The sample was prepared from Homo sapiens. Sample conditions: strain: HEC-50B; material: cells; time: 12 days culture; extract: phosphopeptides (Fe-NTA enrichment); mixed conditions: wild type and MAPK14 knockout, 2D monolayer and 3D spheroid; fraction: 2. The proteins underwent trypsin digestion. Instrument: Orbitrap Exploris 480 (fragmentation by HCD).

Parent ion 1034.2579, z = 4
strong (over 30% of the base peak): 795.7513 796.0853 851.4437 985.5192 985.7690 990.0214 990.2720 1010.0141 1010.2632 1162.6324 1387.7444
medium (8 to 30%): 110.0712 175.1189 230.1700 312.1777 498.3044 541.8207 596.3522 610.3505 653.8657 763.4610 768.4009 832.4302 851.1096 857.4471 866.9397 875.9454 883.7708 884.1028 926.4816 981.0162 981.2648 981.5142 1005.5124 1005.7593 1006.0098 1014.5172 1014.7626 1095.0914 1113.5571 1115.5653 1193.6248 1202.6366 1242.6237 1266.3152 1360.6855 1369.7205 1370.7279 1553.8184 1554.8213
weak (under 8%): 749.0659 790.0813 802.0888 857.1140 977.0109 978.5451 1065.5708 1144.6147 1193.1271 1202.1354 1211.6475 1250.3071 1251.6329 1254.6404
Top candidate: (tmtpro)-K(tmtpro)EESHSNDQSPQIRAS(ph)PS(ph)PQPSSQPLQIHR
Chance of being right: 55%
Alternative assignments: (tmtpro)-K(tmtpro)EESHSNDQS(ph)PQIRASPS(ph)PQPSSQPLQIHR (prob. 45%)
Protein: Echinoderm microtubule-associated protein-like 4 (EML4, Q9HC35)
Location: 129-158
Neutral mass: 4133.002 Da
Annotation, assuming the first: 175.1189 = y1 | 312.1777 = y2 | 763.4610 = y6 | 978.5451 = y8 | 1065.5708 = y9 | 1162.6324 = y10 | 1387.7444 = y12 | 498.3044 = b3^2 | 541.8207 = b4^2 | 610.3505 = b5^2 | 653.8657 = b6^2 | 768.4009 = b8^2 | 832.4302 = b9^2 | 875.9454 = b10^2 | 749.0659 = b14^3 | 1144.6147 = y10-H2O | 1370.7279 = y12-NH3 | 1553.8184 = y14-H3PO4 | 866.9397 = b10-H2O^2 | 1193.1271 = b16-H3PO4^2 | 110.0712 = imm H | 1193.6248 = b16-H3PO4^2 isotope | 1554.8213 = y14-H3PO4 isotope